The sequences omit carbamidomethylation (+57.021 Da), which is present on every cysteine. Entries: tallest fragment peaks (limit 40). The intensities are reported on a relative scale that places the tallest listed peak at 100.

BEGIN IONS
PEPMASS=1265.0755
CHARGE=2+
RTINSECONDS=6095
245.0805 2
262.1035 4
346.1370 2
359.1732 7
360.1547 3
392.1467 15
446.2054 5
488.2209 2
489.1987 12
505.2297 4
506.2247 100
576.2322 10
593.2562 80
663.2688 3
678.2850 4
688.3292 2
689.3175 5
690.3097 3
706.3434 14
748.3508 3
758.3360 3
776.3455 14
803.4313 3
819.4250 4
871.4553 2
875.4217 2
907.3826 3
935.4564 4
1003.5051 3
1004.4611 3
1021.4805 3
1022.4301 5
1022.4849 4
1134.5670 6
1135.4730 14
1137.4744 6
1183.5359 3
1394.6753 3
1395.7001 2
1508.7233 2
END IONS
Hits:
1) DEFIDGVMNNPYLSDIISPFNE: very strong
Mods: none
Monoisotopic mass: 2528.1417 Da
Explained intensity: 85%
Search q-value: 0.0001
Observed mass: 2528.136 Da
Order taken from the database: D1-F3, D5-V7, P11-Y12, S14-D15, P19-F20, N21-E22
Explained peaks:
- y2, 262.1035
- internal PFN, 359.1732
- b3, 392.1467
- internal SPFN, 446.2054
- y4-NH3, 489.1987
- b4, 505.2297
- y4, 506.2247
- y5-NH3, 576.2322
- y5, 593.2562
- y6-H2O, 688.3292
- y6-NH3, 689.3175
- y6, 706.3434
- a7, 748.3508
- b7-H2O, 758.3360
- b7, 776.3455
- y7, 819.4250
- b8, 907.3826
- y9-NH3, 1004.4611
- y9, 1021.4805
- y10, 1134.5670
- b10, 1135.4730
- y12, 1394.6753
- y13, 1508.7233

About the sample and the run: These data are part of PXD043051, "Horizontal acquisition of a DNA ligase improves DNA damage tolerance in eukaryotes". Species sampled: Adineta vaga. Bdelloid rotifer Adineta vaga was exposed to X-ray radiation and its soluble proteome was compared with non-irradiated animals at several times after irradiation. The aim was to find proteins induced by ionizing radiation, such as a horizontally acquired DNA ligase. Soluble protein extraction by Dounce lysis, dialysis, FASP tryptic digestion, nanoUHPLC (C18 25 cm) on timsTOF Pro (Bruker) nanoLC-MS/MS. Recorded for this sample: material: whole animal soluble protein extract. Proteins were subjected to digestion with trypsin. Mass spectrometer used: timsTOF Pro.